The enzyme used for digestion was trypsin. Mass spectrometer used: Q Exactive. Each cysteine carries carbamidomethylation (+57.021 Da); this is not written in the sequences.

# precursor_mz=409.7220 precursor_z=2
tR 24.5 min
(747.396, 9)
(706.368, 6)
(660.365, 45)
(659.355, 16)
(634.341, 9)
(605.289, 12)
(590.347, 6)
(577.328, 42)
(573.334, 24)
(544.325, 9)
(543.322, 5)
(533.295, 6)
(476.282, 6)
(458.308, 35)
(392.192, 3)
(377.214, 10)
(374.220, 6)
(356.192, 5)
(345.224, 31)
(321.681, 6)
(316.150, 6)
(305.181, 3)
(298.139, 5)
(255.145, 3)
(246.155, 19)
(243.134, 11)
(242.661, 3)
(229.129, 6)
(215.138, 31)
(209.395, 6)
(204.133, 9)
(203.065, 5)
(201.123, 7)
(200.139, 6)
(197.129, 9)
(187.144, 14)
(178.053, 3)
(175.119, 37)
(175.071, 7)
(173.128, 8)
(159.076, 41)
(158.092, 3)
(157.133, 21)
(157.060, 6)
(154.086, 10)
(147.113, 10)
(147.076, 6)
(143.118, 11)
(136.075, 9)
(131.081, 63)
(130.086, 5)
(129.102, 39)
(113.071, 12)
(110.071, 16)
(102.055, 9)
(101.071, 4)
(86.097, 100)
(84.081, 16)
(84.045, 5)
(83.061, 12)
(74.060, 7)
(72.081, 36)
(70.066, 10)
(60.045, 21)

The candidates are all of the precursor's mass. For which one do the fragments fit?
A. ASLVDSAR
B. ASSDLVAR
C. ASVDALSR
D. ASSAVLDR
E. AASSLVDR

B fits best. Matched b and y ions: 5 for A, 8 for B, 4 for C, 5 for D and 2 for E.

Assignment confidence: confident
Matched peaks: 60.045 is S immonium, 72.081 is V immonium, 86.097 is L/I immonium, 131.081 is a2, 147.076 is int(SS-CO), 157.060 is int(SS-H2O), 158.092 is y1-NH3, 159.076 is b2, 175.071 is int(SS), 175.119 is y1, 203.065 is int(SD), 229.129 is y2-NH3, 246.155 is y2, 298.139 is int(SDL-H2O), 316.150 is int(SDL), 321.681 is y6-H2O++, 345.224 is y3, 458.308 is y4, 573.334 is y5, 660.365 is y6, 747.396 is y7
Looks chimeric with: LETVTTR [z=2] - 243.134 is b2, 377.214 is y3, 476.282 is y4, 577.328 is y5, 706.368 is y6